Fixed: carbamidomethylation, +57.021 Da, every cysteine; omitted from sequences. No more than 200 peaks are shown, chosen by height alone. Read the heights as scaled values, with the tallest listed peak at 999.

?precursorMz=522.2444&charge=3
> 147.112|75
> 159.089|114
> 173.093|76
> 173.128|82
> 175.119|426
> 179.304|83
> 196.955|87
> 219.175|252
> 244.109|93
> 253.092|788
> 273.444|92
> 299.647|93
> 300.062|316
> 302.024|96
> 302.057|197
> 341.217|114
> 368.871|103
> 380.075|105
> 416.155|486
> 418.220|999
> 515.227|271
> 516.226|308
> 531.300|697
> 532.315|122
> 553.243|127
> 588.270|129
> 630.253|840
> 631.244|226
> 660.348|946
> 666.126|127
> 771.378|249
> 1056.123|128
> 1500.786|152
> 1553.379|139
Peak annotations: 418.220 (y3+), 660.348 (y5+), 630.253 (b5+), 253.092 (b2+), 531.300 (y4+), 416.155 (b3+), 175.119 (y1+), 515.227 (b4+), 771.378 (y6-NH3+), 159.089 (imm(W)), 244.109 (internal GW)
Peptide matches:
1) DHYVDFQELGWR	0.99
Theoretical neutral mass: 1563.7106 Da
Share of listed intensity explained: 65%
Cleavages seen: 8 of 11
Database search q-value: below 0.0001
Protein's organism: Homo sapiens
Precursor neutral mass: 1563.711 Da
Order taken from the database: D1-H2, F6-Q7, G10-W11

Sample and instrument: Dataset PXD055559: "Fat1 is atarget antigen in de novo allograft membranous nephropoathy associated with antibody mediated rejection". Species: Homo sapiens. The sample: material: kidney allograft glomeruli (laser-microdissected, FFPE). Proteolysis was carried out with trypsin. The spectra were recorded on Q Exactive.